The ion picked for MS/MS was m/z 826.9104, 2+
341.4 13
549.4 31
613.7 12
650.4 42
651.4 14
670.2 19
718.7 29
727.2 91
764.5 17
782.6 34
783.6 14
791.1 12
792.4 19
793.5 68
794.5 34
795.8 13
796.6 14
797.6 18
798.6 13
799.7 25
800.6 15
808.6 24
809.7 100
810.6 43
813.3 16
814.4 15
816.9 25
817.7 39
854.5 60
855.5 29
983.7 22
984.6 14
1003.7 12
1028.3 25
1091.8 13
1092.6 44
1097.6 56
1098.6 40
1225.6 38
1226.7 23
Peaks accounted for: 549.4 y(4); 650.4 y(5); 651.4 y(5) 13C; 670.2 y(11)(2+); 727.2 y(12)(2+); 797.6 y(6); 817.7 precursor-18(2+); 854.5 y(7); 855.5 y(7) 13C; 983.7 y(8); 984.6 y(8) 13C; 1003.7 b(9); 1097.6 y(9); 1098.6 y(9) 13C; 1225.6 y(10); 1226.7 y(10) 13C
Ranked matches:
- TVNLQNEGFTC[Carbamidomethyl]TIR: 0.99
Modifications: carbamidomethylation on C11
Calculated monoisotopic mass: 1651.7988 Da
Precursor mass error: +4.5 ppm
Matched intensity: 46%
Protein match: Teneurin-4 (Tenm4, Q3UHK6)

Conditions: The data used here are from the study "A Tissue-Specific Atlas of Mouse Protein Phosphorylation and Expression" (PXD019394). Sample organism: Mus musculus. Conditions of this sample: run type: fraction series; material: brain; extract: whole proteome, in-gel tryptic digest; fraction: 2. Enzyme: trypsin. Instrument: LTQ Orbitrap (fragmentation by CID). Fragments were measured at unit resolution, so match them within 0.5 m/z.